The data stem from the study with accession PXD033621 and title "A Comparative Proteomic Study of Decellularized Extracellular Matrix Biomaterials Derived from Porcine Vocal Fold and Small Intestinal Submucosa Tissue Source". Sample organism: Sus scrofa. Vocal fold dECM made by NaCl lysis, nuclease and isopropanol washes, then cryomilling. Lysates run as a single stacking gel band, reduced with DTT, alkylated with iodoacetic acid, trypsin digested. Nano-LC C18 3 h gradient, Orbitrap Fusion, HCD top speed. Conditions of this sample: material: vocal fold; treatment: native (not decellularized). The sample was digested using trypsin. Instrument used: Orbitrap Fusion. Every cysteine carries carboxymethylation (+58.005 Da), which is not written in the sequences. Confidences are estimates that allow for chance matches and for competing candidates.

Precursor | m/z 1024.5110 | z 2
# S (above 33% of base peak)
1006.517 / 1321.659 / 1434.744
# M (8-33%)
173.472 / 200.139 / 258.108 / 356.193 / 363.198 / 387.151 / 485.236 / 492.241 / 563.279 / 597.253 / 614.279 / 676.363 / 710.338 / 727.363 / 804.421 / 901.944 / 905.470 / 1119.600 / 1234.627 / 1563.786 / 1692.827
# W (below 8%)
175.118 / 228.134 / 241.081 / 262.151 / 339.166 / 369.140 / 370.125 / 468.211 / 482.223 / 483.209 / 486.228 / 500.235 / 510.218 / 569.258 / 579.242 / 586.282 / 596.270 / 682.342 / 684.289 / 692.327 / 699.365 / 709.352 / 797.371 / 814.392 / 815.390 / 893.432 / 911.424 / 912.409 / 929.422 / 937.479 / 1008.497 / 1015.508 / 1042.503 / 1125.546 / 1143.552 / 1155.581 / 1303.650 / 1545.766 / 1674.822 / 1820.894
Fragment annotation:
  1321.659 y12
  1006.517 y9
  1434.744 y13
  563.279 y5
  1234.627 y11
  905.470 y8
  1119.600 y10
  614.279 b5
  1563.786 y14
  1692.827 y15
  676.363 y6
  356.193 b3
  363.198 y3
  492.241 y4
  804.421 y7
  485.236 b4
  200.139 a2
  387.151 QEE internal
  727.363 b6
  901.944 y16-H2O 2+
  597.253 b5-NH3
  258.108 QE internal
  710.338 b6-NH3
  228.134 b2
  1303.650 y12-H2O
  1042.503 b9
  262.151 y2
  929.422 b8
  500.235 LQEE internal
  468.211 b4-NH3
  339.166 b3-NH3
  596.270 b5-H2O
  1674.822 y15-H2O
  699.365 a6
  1545.766 y14-H2O
  175.118 y1
  797.371 b7-NH3
  586.282 a5
  709.352 b6-H2O
  369.140 QEE-H2O internal
  814.392 b7
  1143.552 b10
  1125.546 b10-H2O
  1820.894 y16
  1015.508 precursor-H2O 2+
Likeliest peptide: NLQEEISDLTTQIAETSR (high)
PTMs: none; Chemical formula: C84H142N24O35; Calculated mass: 2047.0069 Da; Share of listed intensity explained: 90%; Cleavages seen: 16 of 17; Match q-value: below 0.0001; Order taken from the database: N1-L2